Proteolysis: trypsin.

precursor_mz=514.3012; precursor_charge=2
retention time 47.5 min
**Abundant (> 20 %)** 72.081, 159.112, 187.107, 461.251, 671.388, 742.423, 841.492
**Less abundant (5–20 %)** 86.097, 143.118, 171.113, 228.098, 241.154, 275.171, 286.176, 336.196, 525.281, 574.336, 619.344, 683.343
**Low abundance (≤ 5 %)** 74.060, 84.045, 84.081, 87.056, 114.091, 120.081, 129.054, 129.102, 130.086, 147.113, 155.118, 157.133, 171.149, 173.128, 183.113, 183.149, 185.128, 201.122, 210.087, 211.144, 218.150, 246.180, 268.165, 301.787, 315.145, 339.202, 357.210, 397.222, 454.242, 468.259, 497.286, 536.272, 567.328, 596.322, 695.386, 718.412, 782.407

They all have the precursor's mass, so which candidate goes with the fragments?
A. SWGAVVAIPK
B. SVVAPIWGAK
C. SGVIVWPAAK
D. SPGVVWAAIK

Answer B: SVVAPIWGAK. For the b and y ions, the match counts are 1 for A, 12 for B, 5 for C and 1 for D.

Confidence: 99%
Fragment ions: 72.081 [imm V], 84.081 [imm K-NH3], 86.097 [imm L/I], 129.102 [y(1)-H2O], 130.086 [y(1)-NH3], 143.118 [int(VA-CO)], 147.113 [y(1)], 159.112 [a(2)], 171.113 [int(VA)], 183.149 [int(PI-CO)], 187.107 [b(2)], 201.122 [y(2)-NH3], 211.144 [int(PI)], 218.150 [y(2)], 268.165 [b(3)-H2O], 275.171 [y(3)], 286.176 [b(3)], 315.145 [int(WGA)], 336.196 [y(6)^2+], 339.202 [b(4)-H2O], 357.210 [b(4)], 397.222 [int(PIW)], 454.242 [int(PIWG)], 461.251 [y(4)], 468.259 [int(APIW)], 525.281 [int(PIWGA)], 574.336 [y(5)], 671.388 [y(6)], 742.423 [y(7)], 841.492 [y(8)]